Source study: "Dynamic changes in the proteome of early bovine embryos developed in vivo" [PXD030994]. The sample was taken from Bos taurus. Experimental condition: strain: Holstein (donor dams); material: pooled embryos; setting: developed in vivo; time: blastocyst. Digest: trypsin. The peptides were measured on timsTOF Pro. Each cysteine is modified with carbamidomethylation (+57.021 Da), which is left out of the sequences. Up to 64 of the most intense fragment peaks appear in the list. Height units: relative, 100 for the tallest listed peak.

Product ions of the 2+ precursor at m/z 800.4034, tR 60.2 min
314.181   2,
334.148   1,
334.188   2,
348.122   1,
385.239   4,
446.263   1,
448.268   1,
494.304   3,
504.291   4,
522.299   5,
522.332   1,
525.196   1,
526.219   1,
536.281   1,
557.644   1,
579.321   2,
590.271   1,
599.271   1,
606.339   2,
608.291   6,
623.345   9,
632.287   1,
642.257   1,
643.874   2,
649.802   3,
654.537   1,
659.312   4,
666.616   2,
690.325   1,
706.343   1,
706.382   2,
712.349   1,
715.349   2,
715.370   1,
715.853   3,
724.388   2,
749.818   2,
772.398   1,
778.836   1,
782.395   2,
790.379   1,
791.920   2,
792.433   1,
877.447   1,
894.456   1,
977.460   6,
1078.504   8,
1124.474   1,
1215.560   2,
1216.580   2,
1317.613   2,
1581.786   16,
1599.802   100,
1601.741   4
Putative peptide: GLLTHTTWEDALSR [fairly confident]
Chemical formula: C70H110N20O23
Monoisotopic mass: 1598.8053 Da
Explained intensity: 71%
Cleavages seen: 7 of 13
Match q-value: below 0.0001
Source protein: NADH-ubiquinone oxidoreductase 75 kDa subunit, mitochondrial (NDUFS1, P15690)
Position in protein: 312-325
Precursor neutral mass: 1598.792 Da
Order taken from the database: G1-L2, L3-T4, E9-D10, A11-R14
Annotated peaks: {"446.263": "y4", "690.325": "y6", "977.460": "y8", "1078.504": "y9", "1215.560": "y10", "608.291": "y10++", "715.349": "y12++", "385.239": "b4", "522.299": "b5", "623.345": "b6", "724.388": "b7", "599.271": "y10-H2O++", "649.802": "y11-H2O++", "706.343": "y12-H2O++", "504.291": "b5-H2O", "706.382": "b7-H2O", "494.304": "a5", "1599.802": "parent", "715.853": "y12++ M+1"}